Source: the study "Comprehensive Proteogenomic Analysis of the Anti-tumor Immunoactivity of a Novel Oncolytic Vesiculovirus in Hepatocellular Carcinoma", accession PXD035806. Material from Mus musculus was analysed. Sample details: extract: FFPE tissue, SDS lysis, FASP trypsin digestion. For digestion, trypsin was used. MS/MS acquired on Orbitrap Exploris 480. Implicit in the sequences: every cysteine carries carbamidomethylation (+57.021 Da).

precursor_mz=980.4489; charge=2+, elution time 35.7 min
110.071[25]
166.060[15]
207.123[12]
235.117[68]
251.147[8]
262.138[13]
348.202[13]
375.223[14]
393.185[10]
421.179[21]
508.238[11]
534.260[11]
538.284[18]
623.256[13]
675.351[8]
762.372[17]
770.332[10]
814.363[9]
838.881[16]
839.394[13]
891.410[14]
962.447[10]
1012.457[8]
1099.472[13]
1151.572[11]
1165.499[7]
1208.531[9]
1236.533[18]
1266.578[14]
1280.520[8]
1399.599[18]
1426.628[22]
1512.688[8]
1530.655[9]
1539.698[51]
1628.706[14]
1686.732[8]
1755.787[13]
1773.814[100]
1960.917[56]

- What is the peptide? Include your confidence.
  ADPHLCDFLESHYLDK 0.99

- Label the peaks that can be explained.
  * 110.071 = immonium H
* 207.123 = PH-CO internal
* 235.117 = PH internal
* 251.147 = HL internal
* 262.138 = y2
* 348.202 = PHL internal
* 375.223 = y3
* 393.185 = a4
* 421.179 = b4
* 534.260 = b5
* 538.284 = y4
* 623.256 = PHLCD internal
* 675.351 = y5
* 762.372 = y6
* 838.881 = y13^2
* 891.410 = y7
* 1151.572 = y9
* 1266.578 = y10
* 1426.628 = y11
* 1539.698 = y12
* 1755.787 = y14-H2O
* 1773.814 = y14